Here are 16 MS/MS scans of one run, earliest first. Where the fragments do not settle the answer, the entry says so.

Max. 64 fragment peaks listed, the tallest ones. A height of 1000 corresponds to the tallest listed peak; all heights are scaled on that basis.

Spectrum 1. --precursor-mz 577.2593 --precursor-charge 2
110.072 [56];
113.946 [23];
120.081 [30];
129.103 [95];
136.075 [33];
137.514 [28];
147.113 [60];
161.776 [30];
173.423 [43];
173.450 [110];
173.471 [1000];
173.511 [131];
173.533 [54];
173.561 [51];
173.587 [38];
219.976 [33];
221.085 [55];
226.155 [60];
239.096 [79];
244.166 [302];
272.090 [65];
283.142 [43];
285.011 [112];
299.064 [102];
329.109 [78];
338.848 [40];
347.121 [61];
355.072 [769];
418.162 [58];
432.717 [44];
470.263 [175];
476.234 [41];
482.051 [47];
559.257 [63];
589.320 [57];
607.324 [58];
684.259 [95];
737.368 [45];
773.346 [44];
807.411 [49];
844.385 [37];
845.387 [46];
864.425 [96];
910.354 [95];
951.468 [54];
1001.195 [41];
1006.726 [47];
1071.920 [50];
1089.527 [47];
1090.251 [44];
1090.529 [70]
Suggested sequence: (+27.99)-SSSGAEHPEPK
Match confidence: moderate, 75%
Also possible: S(+27.99)SSGAEHPEPK, very weak, 10%; SS(+27.99)SGAEHPEPK, very weak, 10%
The site of the modification is ambiguous.
Source protein: Ras-associated and pleckstrin homology domains-containing protein 1 (RAPH1, Q70E73); Species: Homo sapiens
Marked peaks (best match): {"immonium H": 110.072, "y1-H2O+": 129.103, "y1+": 147.113, "y2-H2O+": 226.155, "y2+": 244.166, "b3-H2O+": 272.090, "b4-H2O+": 329.109, "b4+": 347.121, "b5+": 418.162, "y8++": 432.717, "y4+": 470.263, "y9++": 476.234, "y5-H2O+": 589.320, "y5+": 607.324, "b7+": 684.259, "y7+": 807.411, "y8+": 864.425, "b9+": 910.354, "y9+": 951.468}

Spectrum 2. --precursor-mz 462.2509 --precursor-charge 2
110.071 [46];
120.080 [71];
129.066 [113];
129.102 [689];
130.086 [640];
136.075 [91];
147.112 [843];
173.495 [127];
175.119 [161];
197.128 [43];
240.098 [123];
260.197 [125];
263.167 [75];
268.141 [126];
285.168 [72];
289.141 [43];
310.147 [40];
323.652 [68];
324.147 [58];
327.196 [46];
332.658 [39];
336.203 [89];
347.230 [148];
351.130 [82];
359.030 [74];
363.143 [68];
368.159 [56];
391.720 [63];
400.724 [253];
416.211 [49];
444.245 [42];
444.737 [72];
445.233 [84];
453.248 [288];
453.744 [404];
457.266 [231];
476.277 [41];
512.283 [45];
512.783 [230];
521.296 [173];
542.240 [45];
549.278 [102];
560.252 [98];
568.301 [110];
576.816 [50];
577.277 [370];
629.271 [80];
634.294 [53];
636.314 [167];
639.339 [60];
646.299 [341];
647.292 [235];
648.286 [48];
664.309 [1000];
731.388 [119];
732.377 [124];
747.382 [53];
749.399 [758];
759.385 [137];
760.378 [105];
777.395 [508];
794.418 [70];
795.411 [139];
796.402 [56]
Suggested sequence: QRYESLK
Match confidence: very strong, 98%
Theoretical neutral mass: 922.4872 Da; Matched intensity: 66%; Bond coverage: 5 of 6; Source protein: Large ribosomal subunit protein eL29 (RPL29, P47914); Species: Homo sapiens
Marked peaks: {"y1-H2O+": 129.102, "y1-NH3+": 130.086, "immonium Y": 136.075, "y1+": 147.112, "y2+": 260.197, "b2-NH3+": 268.141, "b2+": 285.168, "b4++": 289.141, "b5-H2O++": 323.652, "b5-NH3++": 324.147, "b5++": 332.658, "y3+": 347.230, "prec-H2O++": 453.248, "prec-NH3++": 453.744, "y4+": 476.277, "a4+": 549.278, "b4-NH3+": 560.252, "b4+": 577.277, "a5+": 636.314, "y5+": 639.339, "b5-H2O+": 646.299, "b5+": 664.309, "a6+": 749.399, "b6-H2O+": 759.385, "b6+": 777.395}

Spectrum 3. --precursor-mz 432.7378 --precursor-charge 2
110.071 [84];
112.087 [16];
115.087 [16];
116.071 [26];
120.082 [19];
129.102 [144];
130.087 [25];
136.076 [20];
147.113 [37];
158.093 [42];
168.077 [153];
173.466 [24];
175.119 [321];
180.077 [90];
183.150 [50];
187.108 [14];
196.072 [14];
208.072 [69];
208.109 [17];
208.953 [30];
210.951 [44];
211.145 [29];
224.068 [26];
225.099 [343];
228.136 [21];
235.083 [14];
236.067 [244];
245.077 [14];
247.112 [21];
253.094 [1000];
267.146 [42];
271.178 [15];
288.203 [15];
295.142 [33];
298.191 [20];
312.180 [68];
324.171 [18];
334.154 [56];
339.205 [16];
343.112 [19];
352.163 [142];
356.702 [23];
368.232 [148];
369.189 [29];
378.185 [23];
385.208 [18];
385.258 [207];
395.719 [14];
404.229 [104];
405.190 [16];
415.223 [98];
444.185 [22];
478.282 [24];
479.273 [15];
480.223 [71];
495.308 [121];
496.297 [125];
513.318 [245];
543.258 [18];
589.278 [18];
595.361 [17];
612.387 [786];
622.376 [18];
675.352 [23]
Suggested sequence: (+27.99)-HSVQPIR
Match confidence: weak, 50%
Also possible: (+27.99)-HSVPQIR, very weak, 15%; HS(+27.99)VPQIR, very weak, 10%
Marked peaks (best match): {"immonium H": 110.071, "immonium R-NH3": 112.087, "y1-NH3+": 158.093, "y1+": 175.119, "int(PI-CO)": 183.150, "int(SV)": 187.108, "int(PI)": 211.145, "a2+": 225.099, "int(VQ)": 228.136, "b2-H2O+": 235.083, "b2+": 253.094, "y2-NH3+": 271.178, "y2+": 288.203, "a3+": 324.171, "b3-H2O+": 334.154, "int(QPI)": 339.205, "b3+": 352.163, "y3-NH3+": 368.232, "y3+": 385.258, "b4+": 480.223, "y4-H2O+": 495.308, "y4+": 513.318, "y5-NH3+": 595.361, "y5+": 612.387}

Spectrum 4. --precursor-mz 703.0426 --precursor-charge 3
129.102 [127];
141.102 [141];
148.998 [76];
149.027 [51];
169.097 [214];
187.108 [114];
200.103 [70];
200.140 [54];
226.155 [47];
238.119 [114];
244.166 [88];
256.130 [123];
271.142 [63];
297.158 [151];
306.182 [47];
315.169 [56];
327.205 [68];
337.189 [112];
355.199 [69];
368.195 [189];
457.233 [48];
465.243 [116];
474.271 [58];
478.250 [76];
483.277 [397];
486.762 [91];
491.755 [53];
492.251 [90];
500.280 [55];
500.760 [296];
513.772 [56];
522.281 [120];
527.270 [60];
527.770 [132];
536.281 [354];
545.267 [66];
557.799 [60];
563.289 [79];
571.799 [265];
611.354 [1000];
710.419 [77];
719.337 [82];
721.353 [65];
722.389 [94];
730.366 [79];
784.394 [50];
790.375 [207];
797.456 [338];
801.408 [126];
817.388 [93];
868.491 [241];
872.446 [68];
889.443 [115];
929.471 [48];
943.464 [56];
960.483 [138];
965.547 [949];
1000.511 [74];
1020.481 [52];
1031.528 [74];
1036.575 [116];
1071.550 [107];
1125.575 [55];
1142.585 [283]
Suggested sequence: AKDQTK(+58.01)AQAAAPASVPAQAPK
Match confidence: moderate, 70%
Marked peaks: {"y1-H2O+": 129.102, "int(AP-CO)": 141.102, "int(AP)": 169.097, "int(SV)": 187.108, "int(AQ)": 200.103, "b2+": 200.140, "y2-H2O+": 226.155, "int(PAS-H2O)": 238.119, "y2+": 244.166, "int(PAS)": 256.130, "int(AQA)": 271.142, "b3-H2O+": 297.158, "y6++": 306.182, "b3+": 315.169, "int(PASV)": 355.199, "int(PAQA)": 368.195, "b8++": 465.243, "y10-H2O++": 474.271, "y10++": 483.277, "b9-H2O++": 491.755, "b9-NH3++": 492.251, "b9++": 500.760, "b10-H2O++": 527.270, "b10-NH3++": 527.770, "b10++": 536.281, "b11-NH3++": 563.289, "b11++": 571.799, "y6+": 611.354, "y7+": 710.419, "b6+": 730.366, "b7-NH3+": 784.394, "y8+": 797.456, "b7+": 801.408, "y9+": 868.491, "b8+": 929.471, "y10+": 965.547, "b9+": 1000.511, "y11+": 1036.575, "b10+": 1071.550, "b11-NH3+": 1125.575, "b11+": 1142.585}

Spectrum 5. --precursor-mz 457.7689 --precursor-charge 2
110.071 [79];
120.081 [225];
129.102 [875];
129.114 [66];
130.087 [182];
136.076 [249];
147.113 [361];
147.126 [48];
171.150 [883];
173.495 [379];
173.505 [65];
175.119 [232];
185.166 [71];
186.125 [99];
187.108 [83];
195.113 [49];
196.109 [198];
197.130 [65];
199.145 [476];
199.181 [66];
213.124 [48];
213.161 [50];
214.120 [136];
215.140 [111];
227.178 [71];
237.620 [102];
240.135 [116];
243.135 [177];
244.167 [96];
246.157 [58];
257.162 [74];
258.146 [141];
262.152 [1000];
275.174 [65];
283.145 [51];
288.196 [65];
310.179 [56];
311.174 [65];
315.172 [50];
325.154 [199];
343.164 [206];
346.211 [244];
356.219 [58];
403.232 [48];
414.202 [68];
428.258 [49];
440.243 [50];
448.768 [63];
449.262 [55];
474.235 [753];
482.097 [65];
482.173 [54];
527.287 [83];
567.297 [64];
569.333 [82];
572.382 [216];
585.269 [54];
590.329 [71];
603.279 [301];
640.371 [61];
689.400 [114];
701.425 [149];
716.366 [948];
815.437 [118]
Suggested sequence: (+27.99)-GKELLAQK
Match confidence: strong, 85%
Theoretical neutral mass: 913.5233 Da; Matched intensity: 31%; Bond coverage: 5 of 7; Source protein: BAR/IMD domain-containing adapter protein 2 (BAIAP2, Q9UQB8); Species: Homo sapiens
Marked peaks: {"y1-H2O+": 129.102, "y1-NH3+": 130.087, "y1+": 147.113, "a2+": 186.125, "b2-H2O+": 196.109, "b2+": 214.120, "y2-H2O+": 257.162, "y2-NH3+": 258.146, "y2+": 275.174, "a3+": 315.172, "b3-H2O+": 325.154, "b3+": 343.164, "y3+": 346.211, "int(ELL)": 356.219, "prec-H2O++": 448.768, "prec-NH3++": 449.262, "b5+": 569.333, "y5+": 572.382, "b6+": 640.371, "y6+": 701.425}

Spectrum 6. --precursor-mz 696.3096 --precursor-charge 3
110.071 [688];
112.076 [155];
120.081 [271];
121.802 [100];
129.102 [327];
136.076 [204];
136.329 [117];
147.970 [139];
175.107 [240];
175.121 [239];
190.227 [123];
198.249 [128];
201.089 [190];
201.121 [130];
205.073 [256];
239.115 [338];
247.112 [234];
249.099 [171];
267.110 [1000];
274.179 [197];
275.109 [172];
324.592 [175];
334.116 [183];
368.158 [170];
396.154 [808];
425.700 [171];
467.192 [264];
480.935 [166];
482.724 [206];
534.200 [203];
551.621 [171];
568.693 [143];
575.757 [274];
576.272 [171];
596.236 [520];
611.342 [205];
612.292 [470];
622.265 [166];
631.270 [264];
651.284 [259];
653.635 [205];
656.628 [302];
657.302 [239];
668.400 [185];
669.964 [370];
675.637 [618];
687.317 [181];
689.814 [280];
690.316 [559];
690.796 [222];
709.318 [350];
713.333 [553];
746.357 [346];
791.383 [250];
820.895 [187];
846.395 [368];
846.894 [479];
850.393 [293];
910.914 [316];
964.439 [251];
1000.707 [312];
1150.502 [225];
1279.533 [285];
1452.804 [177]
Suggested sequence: (+27.99)-THEAEIVEGENHTYC(+58.01)IR
Match confidence: strong, 90%
Theoretical neutral mass: 2085.9062 Da; Matched intensity: 60%; Bond coverage: 12 of 16; Source protein: Filamin-A (FLNA, P21333); Species: Homo sapiens
Marked peaks: {"immonium H": 110.071, "immonium Y": 136.076, "y1+": 175.121, "int(EA)": 201.089, "a2+": 239.115, "int(C(+58.01)I-CO)": 247.112, "b2-H2O+": 249.099, "b2+": 267.110, "int(C(+58.01)I)": 275.109, "a3+": 368.158, "b3+": 396.154, "y6++": 425.700, "b4+": 467.192, "y7++": 482.724, "y9++": 575.757, "b5+": 596.236, "y4+": 612.292, "y10-H2O++": 631.270, "y11++": 689.814, "prec-H2O+++": 690.316, "b6+": 709.318, "y5+": 713.333, "y12++": 746.357, "y14++": 846.395, "y14++ 13C": 846.894, "y6+": 850.393, "y15++": 910.914, "y7+": 964.439, "y9+": 1150.502, "y10+": 1279.533}

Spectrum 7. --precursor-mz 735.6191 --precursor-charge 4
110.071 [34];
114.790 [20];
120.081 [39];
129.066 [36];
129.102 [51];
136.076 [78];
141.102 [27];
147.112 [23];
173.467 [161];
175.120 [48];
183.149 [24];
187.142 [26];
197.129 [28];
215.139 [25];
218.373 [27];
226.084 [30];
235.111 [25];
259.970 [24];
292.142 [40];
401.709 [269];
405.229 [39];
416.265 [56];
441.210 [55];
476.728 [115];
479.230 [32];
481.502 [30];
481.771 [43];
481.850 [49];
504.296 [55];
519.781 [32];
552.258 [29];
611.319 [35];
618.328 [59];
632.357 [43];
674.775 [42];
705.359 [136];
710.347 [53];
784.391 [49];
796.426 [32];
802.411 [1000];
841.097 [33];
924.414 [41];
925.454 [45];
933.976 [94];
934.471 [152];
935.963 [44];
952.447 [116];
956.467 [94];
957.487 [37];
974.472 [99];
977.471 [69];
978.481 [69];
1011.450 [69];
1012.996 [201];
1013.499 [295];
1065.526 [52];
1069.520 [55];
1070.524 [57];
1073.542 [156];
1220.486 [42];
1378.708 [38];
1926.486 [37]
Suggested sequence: GPHLVQSD(-18.01)GTVPFWAHAGNAIPSSDQIR
Match confidence: very weak, 20%
Also possible: GPHLVQSDGT(-18.01)VPFWAHAGNAIPSSDQIR, very weak, 10%; GPHLVQS(-18.01)DGTVPFWAHAGNAIPSSDQIR, very weak, 10%
The site of the modification is ambiguous.
Marked peaks (best match): {"immonium H": 110.071, "immonium F": 120.081, "int(AG)": 129.066, "y1+": 175.120, "int(VP)": 197.129, "b3+": 292.142, "y7++": 401.709, "b4+": 405.229, "y3+": 416.265, "b10-NH3++": 479.230, "b5+": 504.296, "y5+": 618.328, "b6+": 632.357, "y6+": 705.359, "y14-NH3++": 710.347, "y7-H2O+": 784.391, "y7+": 802.411, "y17-NH3++": 925.454, "y17++": 933.976, "y17++ 13C": 934.471, "b10-H2O+": 956.467, "b10+": 974.472, "b19++": 977.471, "b20++": 1012.996, "b20++ 13C": 1013.499, "b21++": 1069.520, "b11+": 1073.542}

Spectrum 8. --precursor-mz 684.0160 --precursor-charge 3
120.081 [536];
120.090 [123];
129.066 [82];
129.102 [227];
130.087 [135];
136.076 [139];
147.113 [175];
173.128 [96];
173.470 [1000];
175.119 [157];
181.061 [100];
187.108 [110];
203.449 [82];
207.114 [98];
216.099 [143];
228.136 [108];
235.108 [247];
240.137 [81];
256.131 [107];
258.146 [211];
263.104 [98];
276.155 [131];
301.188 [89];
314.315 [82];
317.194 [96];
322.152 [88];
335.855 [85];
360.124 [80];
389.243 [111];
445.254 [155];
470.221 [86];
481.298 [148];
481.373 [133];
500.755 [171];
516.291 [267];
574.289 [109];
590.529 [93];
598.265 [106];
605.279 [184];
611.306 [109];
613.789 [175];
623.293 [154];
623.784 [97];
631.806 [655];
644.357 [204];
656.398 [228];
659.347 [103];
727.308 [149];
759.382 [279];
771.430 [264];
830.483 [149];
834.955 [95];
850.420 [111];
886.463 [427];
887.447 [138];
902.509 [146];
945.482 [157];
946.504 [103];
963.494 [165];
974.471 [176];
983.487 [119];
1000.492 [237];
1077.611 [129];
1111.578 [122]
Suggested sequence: (+27.99)-VQEQVHTLLSQDQAQAAR
Match confidence: strong, 85%
Theoretical neutral mass: 2049.0239 Da; Matched intensity: 19%; Bond coverage: 11 of 17; Source protein: Cytoskeleton-associated protein 4 (CKAP4, Q07065); Species: Homo sapiens
Marked peaks: {"y1+": 175.119, "a2+": 228.136, "b2+": 256.131, "y3+": 317.194, "y4+": 445.254, "y5+": 516.291, "y6+": 644.357, "y7+": 759.382, "b7+": 850.420, "y8+": 887.447, "b8-H2O+": 945.482, "b8+": 963.494, "y9+": 974.471}

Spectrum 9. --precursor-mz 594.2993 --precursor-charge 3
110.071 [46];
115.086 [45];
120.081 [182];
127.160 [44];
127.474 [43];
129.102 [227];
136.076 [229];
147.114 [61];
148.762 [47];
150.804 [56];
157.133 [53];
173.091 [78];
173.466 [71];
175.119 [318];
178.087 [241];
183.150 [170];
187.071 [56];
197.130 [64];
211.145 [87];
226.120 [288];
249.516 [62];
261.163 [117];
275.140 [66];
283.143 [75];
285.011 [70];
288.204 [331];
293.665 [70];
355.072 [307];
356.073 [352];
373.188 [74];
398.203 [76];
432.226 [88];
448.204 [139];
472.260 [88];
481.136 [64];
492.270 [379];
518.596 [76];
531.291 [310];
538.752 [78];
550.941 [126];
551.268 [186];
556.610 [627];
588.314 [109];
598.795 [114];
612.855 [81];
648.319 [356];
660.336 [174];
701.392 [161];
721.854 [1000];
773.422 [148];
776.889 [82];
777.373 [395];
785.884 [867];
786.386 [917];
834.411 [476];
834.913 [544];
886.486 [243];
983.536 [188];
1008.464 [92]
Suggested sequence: LPQFVQSADLEVQER with a sodium ion in place of a proton (+21.982 Da) (unlocalised)
Match confidence: strong, 90%
Source protein: AP-3 complex subunit delta-1 (AP3D1, O14617); Species: Homo sapiens
Marked peaks: {"immonium F": 120.081, "y1+": 175.119, "a2+": 183.150, "b2+": 211.145, "int(PQF)": 373.188, "y3+": 432.226, "int(PQFV)": 472.260, "y4+": 531.291, "y14+++": 556.610, "y11++": 648.319, "y5+": 660.336, "y12++": 721.854, "y6+": 773.422, "y13-NH3++": 777.373, "y13++": 785.884, "y13++ 13C": 786.386, "y14++": 834.411, "y14++ 13C": 834.913}

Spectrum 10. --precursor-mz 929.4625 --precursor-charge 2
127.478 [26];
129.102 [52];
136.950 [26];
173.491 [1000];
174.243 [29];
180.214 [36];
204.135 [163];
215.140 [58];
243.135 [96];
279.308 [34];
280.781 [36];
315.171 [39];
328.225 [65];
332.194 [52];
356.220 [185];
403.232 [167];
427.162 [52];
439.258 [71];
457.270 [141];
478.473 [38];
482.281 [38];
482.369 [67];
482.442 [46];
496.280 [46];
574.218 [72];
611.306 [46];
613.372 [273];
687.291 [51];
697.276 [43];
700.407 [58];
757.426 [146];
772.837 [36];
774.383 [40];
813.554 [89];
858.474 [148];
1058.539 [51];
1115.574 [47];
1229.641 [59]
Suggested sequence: (+27.99)-TLLTGDGGGEATGSPLAQGK
Match confidence: moderate, 80%
Marked peaks: {"y1-H2O+": 129.102, "y2+": 204.135, "a2+": 215.140, "b2+": 243.135, "y3-NH3+": 315.171, "a3+": 328.225, "y3+": 332.194, "b3+": 356.220, "y4+": 403.232, "b4-H2O+": 439.258, "b4+": 457.270, "b5-H2O+": 496.280, "b6-H2O+": 611.306, "y6+": 613.372, "y7+": 700.407, "y8+": 757.426, "y9+": 858.474, "y12+": 1115.574}

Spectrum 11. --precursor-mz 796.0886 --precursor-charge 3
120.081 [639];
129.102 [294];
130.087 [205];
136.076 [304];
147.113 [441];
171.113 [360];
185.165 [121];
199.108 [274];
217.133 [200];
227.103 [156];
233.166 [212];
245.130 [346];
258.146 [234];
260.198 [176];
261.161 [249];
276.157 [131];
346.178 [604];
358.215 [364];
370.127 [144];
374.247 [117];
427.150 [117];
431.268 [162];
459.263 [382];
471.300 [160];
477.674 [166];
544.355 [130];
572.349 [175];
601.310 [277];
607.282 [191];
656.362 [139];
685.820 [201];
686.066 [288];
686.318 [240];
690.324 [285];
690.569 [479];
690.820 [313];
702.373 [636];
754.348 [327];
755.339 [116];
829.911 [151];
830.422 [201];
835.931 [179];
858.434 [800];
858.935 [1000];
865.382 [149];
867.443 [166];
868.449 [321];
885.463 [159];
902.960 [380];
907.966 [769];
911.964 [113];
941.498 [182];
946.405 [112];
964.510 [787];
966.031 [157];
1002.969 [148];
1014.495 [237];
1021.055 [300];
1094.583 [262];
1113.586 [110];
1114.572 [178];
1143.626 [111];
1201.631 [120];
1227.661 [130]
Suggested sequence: TPFLLVGTQIDLRDDPS(+27.99)TIEK
Match confidence: weak, 60%
Also possible: TPFLLVGTQIDLRDDPST(+27.99)IEK, very weak, 25%
The site of the modification is ambiguous.
Source protein: Cell division control protein 42 homolog (CDC42, P60953); Species: Homo sapiens
Marked peaks (best match): {"immonium F": 120.081, "y1-H2O+": 129.102, "y1-NH3+": 130.087, "y1+": 147.113, "a2+": 171.113, "b2+": 199.108, "int(PF-CO)": 217.133, "int(FL-CO)": 233.166, "int(PF)": 245.130, "y2-H2O+": 258.146, "int(FL)": 261.161, "y2+": 276.157, "b3+": 346.178, "int(PFL)": 358.215, "int(FLL)": 374.247, "a4+": 431.268, "b4+": 459.263, "int(PFLL)": 471.300, "a5+": 544.355, "b5+": 572.349, "y10++": 601.310, "y6+": 702.373, "y14++": 829.911, "y15++": 858.434, "y15++ 13C": 858.935, "y16++": 907.966, "y17++": 964.510, "y18++": 1021.055, "y19++": 1094.583}

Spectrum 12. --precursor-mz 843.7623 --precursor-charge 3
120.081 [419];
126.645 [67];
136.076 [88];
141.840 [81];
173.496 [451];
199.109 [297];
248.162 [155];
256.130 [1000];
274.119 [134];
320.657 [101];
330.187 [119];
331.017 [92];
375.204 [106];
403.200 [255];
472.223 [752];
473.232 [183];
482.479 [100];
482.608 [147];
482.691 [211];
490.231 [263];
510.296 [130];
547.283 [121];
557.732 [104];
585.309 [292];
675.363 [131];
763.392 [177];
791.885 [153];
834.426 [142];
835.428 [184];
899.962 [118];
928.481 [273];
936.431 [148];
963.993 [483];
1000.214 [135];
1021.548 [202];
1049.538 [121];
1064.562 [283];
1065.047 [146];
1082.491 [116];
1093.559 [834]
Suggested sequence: (+27.99)-GLGFSIAGGVGNQHIPGDNSIYVTK
Match confidence: weak, 40%
Marked peaks: {"immonium F": 120.081, "immonium Y": 136.076, "b2+": 199.109, "y2+": 248.162, "b3+": 256.130, "a4+": 375.204, "b4+": 403.200, "b5-H2O+": 472.223, "b5+": 490.231, "y4+": 510.296, "y10++": 547.283, "b6-H2O+": 585.309, "y17++": 899.962, "y18++": 928.481, "y19++": 963.993, "y10+": 1093.559}

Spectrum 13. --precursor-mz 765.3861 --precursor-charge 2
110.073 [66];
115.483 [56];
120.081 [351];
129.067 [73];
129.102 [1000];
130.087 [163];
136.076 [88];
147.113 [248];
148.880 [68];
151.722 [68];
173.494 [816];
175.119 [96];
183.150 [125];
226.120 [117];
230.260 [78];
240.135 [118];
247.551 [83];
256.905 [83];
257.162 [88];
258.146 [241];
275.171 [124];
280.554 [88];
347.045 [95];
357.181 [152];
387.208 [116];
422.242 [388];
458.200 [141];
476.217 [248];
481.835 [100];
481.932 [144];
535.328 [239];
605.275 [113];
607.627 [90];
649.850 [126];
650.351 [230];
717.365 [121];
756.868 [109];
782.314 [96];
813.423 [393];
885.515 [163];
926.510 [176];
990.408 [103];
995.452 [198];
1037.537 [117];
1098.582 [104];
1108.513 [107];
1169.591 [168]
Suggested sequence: (+27.99)-GFKDQIYDIFQK
Match confidence: strong, 85%
Theoretical neutral mass: 1528.7562 Da; Matched intensity: 62%; Bond coverage: 9 of 11; Source protein: Eukaryotic initiation factor 4A-I (EIF4A1, P60842); Species: Homo sapiens
Marked peaks: {"immonium F": 120.081, "y1-H2O+": 129.102, "y1-NH3+": 130.087, "immonium Y": 136.076, "y1+": 147.113, "y2-H2O+": 257.162, "y2-NH3+": 258.146, "y2+": 275.171, "int(DQI)": 357.181, "y3+": 422.242, "b4-H2O+": 458.200, "b4+": 476.217, "y4+": 535.328, "y5+": 650.351, "b6+": 717.365, "prec-NH3++": 756.868, "y6+": 813.423, "y7+": 926.510, "b8+": 995.452, "y8-NH3+": 1037.537, "b9+": 1108.513, "y9+": 1169.591}

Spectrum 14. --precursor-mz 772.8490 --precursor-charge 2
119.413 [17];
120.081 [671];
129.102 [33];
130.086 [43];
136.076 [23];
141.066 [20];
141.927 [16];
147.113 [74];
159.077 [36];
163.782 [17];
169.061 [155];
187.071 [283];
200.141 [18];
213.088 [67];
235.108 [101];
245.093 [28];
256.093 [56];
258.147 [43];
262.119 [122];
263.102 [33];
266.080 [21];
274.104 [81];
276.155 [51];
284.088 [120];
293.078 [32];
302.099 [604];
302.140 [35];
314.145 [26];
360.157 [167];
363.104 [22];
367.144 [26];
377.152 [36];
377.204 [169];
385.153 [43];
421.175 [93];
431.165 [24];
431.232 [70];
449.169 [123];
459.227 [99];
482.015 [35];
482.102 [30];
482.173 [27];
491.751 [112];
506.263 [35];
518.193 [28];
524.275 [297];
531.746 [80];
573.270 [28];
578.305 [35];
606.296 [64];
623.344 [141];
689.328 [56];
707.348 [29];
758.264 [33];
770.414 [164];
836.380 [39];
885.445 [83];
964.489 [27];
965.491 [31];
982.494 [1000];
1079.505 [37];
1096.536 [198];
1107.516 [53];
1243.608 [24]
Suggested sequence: (+27.99)-SADFNPDFVFTEK
Match confidence: strong, 85%
Theoretical neutral mass: 1543.6831 Da; Matched intensity: 85%; Bond coverage: 11 of 12; Source protein: Probable ATP-dependent RNA helicase DDX27 (DDX27, Q96GQ7); Species: Homo sapiens
Marked peaks: {"immonium F": 120.081, "y1-H2O+": 129.102, "y1-NH3+": 130.086, "y1+": 147.113, "a2+": 159.077, "b2-H2O+": 169.061, "b2+": 187.071, "int(PD)": 213.088, "int(DF-CO)": 235.108, "y2-H2O+": 258.147, "int(FN)": 262.119, "int(DF)": 263.102, "a3+": 274.104, "y2+": 276.155, "b3-H2O+": 284.088, "b3+": 302.099, "int(PDF)": 360.157, "y3+": 377.204, "a4+": 421.175, "b4+": 449.169, "int(PDFV)": 459.227, "y8++": 491.751, "y4-H2O+": 506.263, "y4+": 524.275, "int(PDFVF)": 606.296, "y5+": 623.344, "int(PDFVFT)": 707.348, "b7-NH3+": 758.264, "y6+": 770.414, "y7+": 885.445, "y8-H2O+": 964.489, "y8-H2O+ 13C": 965.491, "y8+": 982.494, "y9-NH3+": 1079.505, "y9+": 1096.536, "y10+": 1243.608}

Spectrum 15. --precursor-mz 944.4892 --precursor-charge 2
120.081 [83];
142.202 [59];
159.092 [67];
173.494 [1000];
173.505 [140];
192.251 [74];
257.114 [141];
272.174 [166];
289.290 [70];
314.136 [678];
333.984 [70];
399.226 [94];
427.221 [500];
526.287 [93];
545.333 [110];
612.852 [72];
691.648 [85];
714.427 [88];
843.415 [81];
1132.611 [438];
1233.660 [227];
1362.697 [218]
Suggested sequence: (+27.99)-LDGLVETPTGYIESLPR
Match confidence: strong, 90%
Theoretical neutral mass: 1886.9626 Da; Matched intensity: 58%; Bond coverage: 8 of 16; Source protein: Nucleosome assembly protein 1-like 1 (NAP1L1, P55209); Species: Homo sapiens
Marked peaks: {"b2+": 257.114, "y2+": 272.174, "b3+": 314.136, "a4+": 399.226, "b4+": 427.221, "b5+": 526.287, "y6+": 714.427, "y10+": 1132.611, "y11+": 1233.660, "y12+": 1362.697}

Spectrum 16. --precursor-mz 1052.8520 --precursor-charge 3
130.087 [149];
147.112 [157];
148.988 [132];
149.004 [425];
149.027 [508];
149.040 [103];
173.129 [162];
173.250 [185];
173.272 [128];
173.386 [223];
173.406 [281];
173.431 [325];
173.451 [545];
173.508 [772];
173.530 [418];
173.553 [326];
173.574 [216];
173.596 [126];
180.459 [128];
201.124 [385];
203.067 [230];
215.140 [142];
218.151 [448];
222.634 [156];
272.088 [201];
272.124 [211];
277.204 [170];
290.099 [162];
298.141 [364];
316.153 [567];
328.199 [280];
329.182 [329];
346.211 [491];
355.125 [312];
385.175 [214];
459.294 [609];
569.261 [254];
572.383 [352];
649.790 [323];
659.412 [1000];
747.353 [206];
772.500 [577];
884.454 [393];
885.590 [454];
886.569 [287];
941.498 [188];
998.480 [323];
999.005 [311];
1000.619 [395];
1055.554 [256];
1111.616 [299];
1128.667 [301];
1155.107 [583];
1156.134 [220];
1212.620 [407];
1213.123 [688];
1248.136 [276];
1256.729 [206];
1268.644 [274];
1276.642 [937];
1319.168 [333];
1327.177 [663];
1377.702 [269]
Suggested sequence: LSDSTTGADSLLDISSEADQQDLLSLLQAK with a sodium ion in place of a proton (+21.982 Da); the site is not settled
Match confidence: strong, 90%
Source protein: Ankycorbin (RAI14, Q9P0K7); Species: Homo sapiens
Marked peaks: {"y1-NH3+": 130.087, "y1+": 147.112, "a2+": 173.129, "b2+": 201.124, "int(SD)": 203.067, "y2+": 218.151, "int(SDS-H2O)": 272.088, "int(SDS)": 290.099, "b3-H2O+": 298.141, "b3+": 316.153, "y3-H2O+": 328.199, "y3-NH3+": 329.182, "y3+": 346.211, "b4-H2O+": 385.175, "y4+": 459.294, "y5+": 572.383, "y6+": 659.412, "y7+": 772.500, "y16++": 884.454, "y8+": 885.590, "y9+": 1000.619, "y10+": 1128.667, "y21++": 1155.107, "y22++": 1212.620, "y22++ 13C": 1213.123, "y23++": 1248.136, "y11+": 1256.729, "y24++": 1276.642, "y25++": 1327.177, "y26++": 1377.702}

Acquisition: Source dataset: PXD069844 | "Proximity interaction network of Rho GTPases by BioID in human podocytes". Sampled organism(s): Homo sapiens. BioID proximity labelling in immortalized human podocytes with BirA-tagged RhoA, Rac1 and Cdc42 baits. Baits cover wild-type, nucleotide-free and constitutively active forms to map interactors of each nucleotide state. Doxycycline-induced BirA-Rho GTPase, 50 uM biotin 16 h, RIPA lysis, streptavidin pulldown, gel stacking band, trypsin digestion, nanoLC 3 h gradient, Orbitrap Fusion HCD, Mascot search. Sample conditions: material: immortalized podocytes, streptavidin pulldown; treatment: BioID bait Cdc42; genotype: wild type. Digestion enzyme: trypsin. Mass spectrometer used: Orbitrap Fusion.